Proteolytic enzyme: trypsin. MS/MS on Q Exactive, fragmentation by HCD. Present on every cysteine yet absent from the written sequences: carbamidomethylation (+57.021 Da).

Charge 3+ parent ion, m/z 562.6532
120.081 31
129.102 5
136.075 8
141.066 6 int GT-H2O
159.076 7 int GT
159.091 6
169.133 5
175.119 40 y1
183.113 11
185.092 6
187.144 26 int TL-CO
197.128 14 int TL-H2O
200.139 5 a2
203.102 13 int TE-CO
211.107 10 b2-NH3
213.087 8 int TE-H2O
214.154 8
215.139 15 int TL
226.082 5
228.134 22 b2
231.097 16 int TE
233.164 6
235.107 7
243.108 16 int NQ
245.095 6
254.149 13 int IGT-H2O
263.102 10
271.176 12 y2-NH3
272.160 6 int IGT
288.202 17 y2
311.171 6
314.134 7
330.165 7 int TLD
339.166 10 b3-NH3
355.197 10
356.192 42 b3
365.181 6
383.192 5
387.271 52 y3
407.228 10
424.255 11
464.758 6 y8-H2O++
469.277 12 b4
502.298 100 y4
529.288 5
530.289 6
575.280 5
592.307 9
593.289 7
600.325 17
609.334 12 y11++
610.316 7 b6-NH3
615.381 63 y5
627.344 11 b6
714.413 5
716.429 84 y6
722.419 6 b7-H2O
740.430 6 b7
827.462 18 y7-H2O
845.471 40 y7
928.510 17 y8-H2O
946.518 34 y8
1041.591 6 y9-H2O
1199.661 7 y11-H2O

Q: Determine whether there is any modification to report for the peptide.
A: No.

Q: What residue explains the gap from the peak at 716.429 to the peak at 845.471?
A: The two peaks differ by 129.042; this matches glutamate (E), residue mass 129.043.

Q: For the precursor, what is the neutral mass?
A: Using (m/z − 1.00728) × 3, the mass is 1684.938 Da.

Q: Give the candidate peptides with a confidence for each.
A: LNQIGTLTETLDVIR 99%

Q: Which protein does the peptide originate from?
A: Enolase (eno, B5Y9E0, Coprothermobacter proteolyticus), residues 340 to 354.